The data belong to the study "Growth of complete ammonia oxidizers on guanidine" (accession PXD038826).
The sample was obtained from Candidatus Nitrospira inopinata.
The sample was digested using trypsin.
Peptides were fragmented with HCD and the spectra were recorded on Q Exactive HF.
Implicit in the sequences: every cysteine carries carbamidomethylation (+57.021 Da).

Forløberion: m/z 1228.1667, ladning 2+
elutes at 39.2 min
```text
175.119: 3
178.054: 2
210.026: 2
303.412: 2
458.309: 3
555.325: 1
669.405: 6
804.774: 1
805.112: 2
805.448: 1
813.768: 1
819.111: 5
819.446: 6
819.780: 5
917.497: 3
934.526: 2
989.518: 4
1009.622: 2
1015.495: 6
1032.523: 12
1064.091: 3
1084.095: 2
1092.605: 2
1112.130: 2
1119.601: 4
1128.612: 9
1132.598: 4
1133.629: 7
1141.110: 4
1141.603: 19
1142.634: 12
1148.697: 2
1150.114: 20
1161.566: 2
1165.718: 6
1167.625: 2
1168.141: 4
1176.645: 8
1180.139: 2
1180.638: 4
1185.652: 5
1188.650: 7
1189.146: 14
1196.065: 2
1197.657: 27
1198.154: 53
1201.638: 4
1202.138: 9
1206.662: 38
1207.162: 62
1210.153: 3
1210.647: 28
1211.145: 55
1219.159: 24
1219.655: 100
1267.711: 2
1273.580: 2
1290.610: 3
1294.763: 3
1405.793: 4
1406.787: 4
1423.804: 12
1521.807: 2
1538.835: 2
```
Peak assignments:
175.119,y1
458.309,y4
555.325,y5-NH3
669.405,y6
917.497,b8
1015.495,b9-NH3
1032.523,b9
1084.095,y20-NH3^2
1092.605,y20^2
1132.598,b21-NH3^2
1133.629,y21-NH3^2
1141.110,b21^2
1148.697,y11-NH3
1161.566,b10
1165.718,y11
1219.159,prec-H2O^2
1219.655,prec-NH3^2
1273.580,b11-NH3
1290.610,b11
1294.763,y12
1405.793,y13-H2O
1406.787,y13-NH3
1423.804,y13
1521.807,y14-NH3
1538.835,y14
Top candidate: (+43.01)-EVPGVHVRDEEGLGIRPNIGIR
ID confidence: possible, 40%
Observed mass: 2454.319 Da